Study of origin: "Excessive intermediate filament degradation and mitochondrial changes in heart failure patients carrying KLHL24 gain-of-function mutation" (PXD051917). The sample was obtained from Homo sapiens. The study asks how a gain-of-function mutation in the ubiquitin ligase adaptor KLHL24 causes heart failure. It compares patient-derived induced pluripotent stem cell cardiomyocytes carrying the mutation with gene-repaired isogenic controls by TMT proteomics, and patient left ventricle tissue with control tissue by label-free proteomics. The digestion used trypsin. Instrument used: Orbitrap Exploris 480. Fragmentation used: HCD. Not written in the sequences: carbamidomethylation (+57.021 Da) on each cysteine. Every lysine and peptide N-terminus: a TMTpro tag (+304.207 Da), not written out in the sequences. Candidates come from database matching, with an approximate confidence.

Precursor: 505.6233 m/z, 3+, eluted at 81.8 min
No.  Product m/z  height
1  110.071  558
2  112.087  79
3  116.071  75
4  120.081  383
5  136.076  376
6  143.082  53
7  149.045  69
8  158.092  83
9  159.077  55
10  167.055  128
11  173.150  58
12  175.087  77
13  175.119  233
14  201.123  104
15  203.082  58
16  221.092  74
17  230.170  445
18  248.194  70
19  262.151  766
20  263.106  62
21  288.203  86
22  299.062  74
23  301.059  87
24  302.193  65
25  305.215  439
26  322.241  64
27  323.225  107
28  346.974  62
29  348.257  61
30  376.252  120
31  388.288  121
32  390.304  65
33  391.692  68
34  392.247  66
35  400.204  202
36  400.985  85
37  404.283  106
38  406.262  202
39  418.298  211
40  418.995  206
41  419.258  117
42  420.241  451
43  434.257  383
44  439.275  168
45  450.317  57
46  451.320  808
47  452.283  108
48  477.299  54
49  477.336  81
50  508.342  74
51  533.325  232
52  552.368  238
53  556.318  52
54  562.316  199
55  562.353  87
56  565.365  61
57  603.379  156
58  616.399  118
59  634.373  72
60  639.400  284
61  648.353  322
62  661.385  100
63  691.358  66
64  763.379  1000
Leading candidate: DLDDISTK
Probability correct: 0.99
Chemical formula: C53[13C]14H113N11[15N]4O23 | Error: -0.3 ppm | Matched intensity: 36% | Bonds covered: 7 of 7 | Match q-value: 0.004 | From protein: Acidic fibroblast growth factor intracellular-binding protein (FIBP, O43427) | Species: Homo sapiens | Neutral mass: 1513.848 Da | Order not fixed by the main ion series: none
Assigned peaks:
- whole tag, 305.215
- a1, 392.247
- b1, 420.241
- y5++, 434.257
- y1, 451.320
- b2, 533.325
- y2, 552.368
- y3, 639.400
- b3, 648.353
- b4, 763.379